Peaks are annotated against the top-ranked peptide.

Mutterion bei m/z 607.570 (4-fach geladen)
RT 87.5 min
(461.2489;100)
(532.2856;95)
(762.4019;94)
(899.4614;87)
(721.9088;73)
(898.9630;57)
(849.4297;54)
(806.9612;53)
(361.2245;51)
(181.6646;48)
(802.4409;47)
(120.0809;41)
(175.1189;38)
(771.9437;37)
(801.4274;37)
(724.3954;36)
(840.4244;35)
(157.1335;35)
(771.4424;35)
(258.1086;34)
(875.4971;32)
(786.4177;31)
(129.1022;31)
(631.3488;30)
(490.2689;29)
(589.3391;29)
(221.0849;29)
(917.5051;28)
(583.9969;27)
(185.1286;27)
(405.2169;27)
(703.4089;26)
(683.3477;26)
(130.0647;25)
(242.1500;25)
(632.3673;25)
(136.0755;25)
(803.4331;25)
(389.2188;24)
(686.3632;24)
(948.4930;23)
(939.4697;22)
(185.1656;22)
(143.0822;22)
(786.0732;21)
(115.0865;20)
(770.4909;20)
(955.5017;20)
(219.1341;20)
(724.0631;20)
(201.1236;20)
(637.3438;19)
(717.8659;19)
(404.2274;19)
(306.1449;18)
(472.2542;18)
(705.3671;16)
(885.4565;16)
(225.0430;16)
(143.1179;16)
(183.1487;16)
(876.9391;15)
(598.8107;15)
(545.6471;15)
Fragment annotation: {"y1 +R": 175.1189, "y4 +AAS": 404.2274, "y5 +G": 461.2489, "y6 +A": 532.2856, "y7 +V": 631.3488, "y15^2+": 721.9088, "y16^2+ +V": 771.4424, "y17^2+ +A": 806.9612, "y18^2+ +H": 875.4971, "y18^3+": 583.9969, "y19^2+ +C[+57.0215]": 955.5017, "y19^3+": 637.3438, "y20^3+ +F": 686.3632, "y21^3+ +L": 724.0631, "y22^3+ +D": 762.4019, "y23^3+ +A": 786.0732, "b2 +AA": 143.0822, "b3 +D": 258.1086, "b16^2+": 849.4297, "b17^2+ +V": 898.9630, "b18^2+ +V": 948.4930, "b16-H2O^2+": 840.4244, "a2": 115.0865, "internal TV": 201.1236, "Imm-F": 120.0809, "y21^3+ M+1": 724.3954, "y16^2+ M+1": 771.9437, "b17^2+ M+1": 899.4614}
Top candidate: AADLFC[+57.0215]HAVGSTRPLTVVAGAASR [99%]
Formula: C104H171N33O32S; Calculated mass: 2426.2489 Da; Intensity explained: 56%; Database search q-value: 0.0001; Organism: Mycobacterium tuberculosis; Observed mass: 2426.251 Da; Residues whose order the peaks leave open: G10-T16, A21-S23

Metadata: Sample from Mycobacterium tuberculosis H37Rv. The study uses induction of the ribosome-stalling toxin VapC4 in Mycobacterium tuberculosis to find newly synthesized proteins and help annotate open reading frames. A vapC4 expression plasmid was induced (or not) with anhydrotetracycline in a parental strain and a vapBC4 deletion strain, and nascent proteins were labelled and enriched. Peptides were generated by digestion with trypsin. Instrument | Orbitrap Eclipse.